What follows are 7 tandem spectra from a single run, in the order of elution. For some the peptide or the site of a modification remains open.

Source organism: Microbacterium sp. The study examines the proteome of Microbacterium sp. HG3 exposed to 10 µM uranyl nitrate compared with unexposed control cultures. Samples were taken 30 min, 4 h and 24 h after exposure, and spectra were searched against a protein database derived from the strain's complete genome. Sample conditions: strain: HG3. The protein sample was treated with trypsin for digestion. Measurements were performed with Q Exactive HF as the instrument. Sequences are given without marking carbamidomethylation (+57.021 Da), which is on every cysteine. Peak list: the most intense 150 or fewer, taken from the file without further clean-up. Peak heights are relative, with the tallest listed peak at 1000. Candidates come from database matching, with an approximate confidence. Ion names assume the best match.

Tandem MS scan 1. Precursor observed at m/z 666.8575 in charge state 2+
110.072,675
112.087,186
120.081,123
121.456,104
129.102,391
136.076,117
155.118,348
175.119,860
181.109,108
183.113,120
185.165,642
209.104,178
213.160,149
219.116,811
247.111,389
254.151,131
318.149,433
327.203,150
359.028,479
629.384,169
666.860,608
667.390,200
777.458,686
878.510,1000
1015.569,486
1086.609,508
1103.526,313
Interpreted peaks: 175.119 (y1), 777.458 (y7), 878.510 (y8), 1015.569 (y9), 1086.609 (y10), 247.111 (b2), 318.149 (b3), 183.113 (b2-CH4SO), 254.151 (b3-CH4SO), 219.116 (a2), 666.860 (precursor++), 181.109 (int(AH-CO)), 209.104 (int(AH)), 110.072 (imm H), 112.087 (imm R-NH3), 120.081 (imm F)
Rank 1: M(ox)VAHTGFLLTAR
Confidence in the match: high
Other contenders: M(ox)VAHTGFLITAR (very low)
Leucine and isoleucine cannot be told apart here.
Chemical formula: C59H97N17O16S | Calculated monoisotopic mass: 1331.7020 Da

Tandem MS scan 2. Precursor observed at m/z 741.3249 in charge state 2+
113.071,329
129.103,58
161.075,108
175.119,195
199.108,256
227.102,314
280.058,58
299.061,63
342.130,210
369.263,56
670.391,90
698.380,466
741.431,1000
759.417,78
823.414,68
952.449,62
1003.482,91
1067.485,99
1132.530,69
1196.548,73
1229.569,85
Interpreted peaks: 175.119 (y1), 823.414 (y7), 952.449 (y8), 1067.485 (y9), 369.263 (y3-H2O), 759.417 (y7-CH4SO), 1003.482 (y9-CH4SO), 1132.530 (y10-CH4SO), 161.075 (a2), 342.130 (int(PED))
Rank 1: GMPEDEAM(ox)AM(ox)IVR
Confidence in the match: high
Chemical formula: C59H100N16O22S3 | Calculated monoisotopic mass: 1480.6360 Da

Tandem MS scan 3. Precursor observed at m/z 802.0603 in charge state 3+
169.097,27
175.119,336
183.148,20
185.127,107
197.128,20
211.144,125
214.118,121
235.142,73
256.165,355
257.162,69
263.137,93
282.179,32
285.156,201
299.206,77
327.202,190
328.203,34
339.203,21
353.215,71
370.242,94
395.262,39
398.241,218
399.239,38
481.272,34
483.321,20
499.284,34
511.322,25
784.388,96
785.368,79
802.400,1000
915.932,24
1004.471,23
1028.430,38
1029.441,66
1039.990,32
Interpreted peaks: 175.119 (y1), 256.165 (b3), 327.202 (b4), 398.241 (b5), 511.322 (b6), 299.206 (a4), 370.242 (a5), 185.127 (int(AI)), 328.203 (b4 M+1)
Rank 1: AAIAALTGPQNEAEQM(ox)RQAFDR
Confidence in the match: low

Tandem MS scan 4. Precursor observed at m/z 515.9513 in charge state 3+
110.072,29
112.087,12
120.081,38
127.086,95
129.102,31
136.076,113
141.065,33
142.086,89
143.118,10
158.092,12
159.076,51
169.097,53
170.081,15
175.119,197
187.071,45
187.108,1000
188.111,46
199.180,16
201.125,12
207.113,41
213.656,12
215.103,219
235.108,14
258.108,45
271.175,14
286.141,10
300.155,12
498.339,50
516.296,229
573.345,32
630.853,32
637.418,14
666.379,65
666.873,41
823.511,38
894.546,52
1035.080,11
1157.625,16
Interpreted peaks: 175.119 (y1), 498.339 (y4), 573.345 (y10++), 630.853 (y11++), 666.379 (y12++), 215.103 (b2), 286.141 (b3), 158.092 (y1-NH3), 271.175 (y2-NH3), 637.418 (y5-NH3), 823.511 (y7-NH3), 894.546 (y8-NH3), 187.108 (a2), 141.065 (int(AS-H2O)), 159.076 (int(AS)), 187.071 (int(AD)), 207.113 (int(AY-CO)), 235.108 (int(AY)), 258.108 (int(ADA)), 112.087 (imm R-NH3), 136.076 (imm Y), 188.111 (a2 M+1)
Rank 1: DVADAYASVRPLLR
Confidence in the match: high
Chemical formula: C68H112N20O21 | Calculated monoisotopic mass: 1544.8311 Da

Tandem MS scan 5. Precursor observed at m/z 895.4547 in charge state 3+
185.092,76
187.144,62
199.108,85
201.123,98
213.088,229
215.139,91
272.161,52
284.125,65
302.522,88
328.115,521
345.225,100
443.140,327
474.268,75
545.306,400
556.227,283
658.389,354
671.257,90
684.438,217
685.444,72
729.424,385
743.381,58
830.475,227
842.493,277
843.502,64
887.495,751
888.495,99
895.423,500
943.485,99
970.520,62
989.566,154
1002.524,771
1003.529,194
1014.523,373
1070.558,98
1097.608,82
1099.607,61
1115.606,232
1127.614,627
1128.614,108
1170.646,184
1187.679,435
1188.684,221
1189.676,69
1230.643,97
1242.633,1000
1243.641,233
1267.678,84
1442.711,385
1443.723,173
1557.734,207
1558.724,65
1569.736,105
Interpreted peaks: 345.225 (y3), 474.268 (y4), 545.306 (y5), 658.389 (y6), 729.424 (y7), 830.475 (y8), 887.495 (y9), 1002.524 (y10), 1115.606 (y11), 1230.643 (y12), 1442.711 (y14), 1557.734 (y15), 943.485 (b9), 1014.523 (b10), 1127.614 (b11), 1242.633 (b12), 1569.736 (b15), 1099.607 (a11), 185.092 (int(DP-CO)), 201.123 (int(VT)), 213.088 (int(DP)), 272.161 (int(VTA)), 328.115 (int(DPD)), 443.140 (int(DPDD)), 556.227 (int(PDDLD)), 888.495 (y9 M+1), 1003.529 (y10 M+1), 1128.614 (b11 M+1), 1243.641 (b12 M+1), 1443.723 (y14 M+1)
Rank 1: TAADVERVTAIDPDDLDGTAIAEAVR
Confidence in the match: moderate
Other contenders: TAADVDRITAIDPDDLDGTAIAEAVR (very low)
Another sequence also explains some of the peaks.

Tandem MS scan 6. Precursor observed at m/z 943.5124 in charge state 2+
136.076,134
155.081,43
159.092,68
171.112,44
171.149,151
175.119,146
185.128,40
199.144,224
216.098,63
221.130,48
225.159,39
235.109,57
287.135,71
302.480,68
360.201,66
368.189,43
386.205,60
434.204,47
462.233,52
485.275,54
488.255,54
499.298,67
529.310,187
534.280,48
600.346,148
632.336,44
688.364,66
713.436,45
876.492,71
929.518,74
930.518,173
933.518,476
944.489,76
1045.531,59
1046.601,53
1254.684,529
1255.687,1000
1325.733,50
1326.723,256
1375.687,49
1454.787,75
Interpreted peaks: 175.119 (y1), 360.201 (y3), 929.518 (y10), 1254.684 (y13), 1325.733 (y14), 199.144 (b2), 632.336 (b7), 171.149 (a2), 216.098 (int(SGA)), 287.135 (int(SGAA))
Rank 1: VVFSGAAPLDGALASAVANR
Confidence in the match: high
Chemical formula: C83H136N24O26 | Calculated monoisotopic mass: 1885.0058 Da

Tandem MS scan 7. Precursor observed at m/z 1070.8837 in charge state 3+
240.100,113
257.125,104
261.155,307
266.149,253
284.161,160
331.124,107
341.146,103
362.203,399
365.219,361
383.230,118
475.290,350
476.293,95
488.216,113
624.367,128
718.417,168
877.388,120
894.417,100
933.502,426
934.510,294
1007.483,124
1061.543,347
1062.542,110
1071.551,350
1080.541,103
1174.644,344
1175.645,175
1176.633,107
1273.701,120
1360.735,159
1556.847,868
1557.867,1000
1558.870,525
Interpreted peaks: 261.155 (y2), 362.203 (y3), 475.290 (y4), 718.417 (y7), 933.502 (y9), 1061.543 (y10), 1174.644 (y11), 1273.701 (y12), 1360.735 (y13), 1556.847 (y15), 257.125 (b2), 894.417 (b7), 1007.483 (b8), 240.100 (b2-NH3), 341.146 (b3-NH3), 488.216 (b4-NH3), 877.388 (b7-NH3), 266.149 (int(PVS-H2O)), 284.161 (int(PVS)), 331.124 (int(SEN)), 383.230 (int(VPVS)), 624.367 (int(PVSVLQ)), 476.293 (y4 M+1), 934.510 (y9 M+1), 1062.542 (y10 M+1), 1175.645 (y11 M+1)
Rank 1: QQTFLEM(ox)IASENFVPVSVLQSQGSVLTNK
Confidence in the match: high
Chemical formula: C141H228N36O47S | Calculated monoisotopic mass: 3209.6278 Da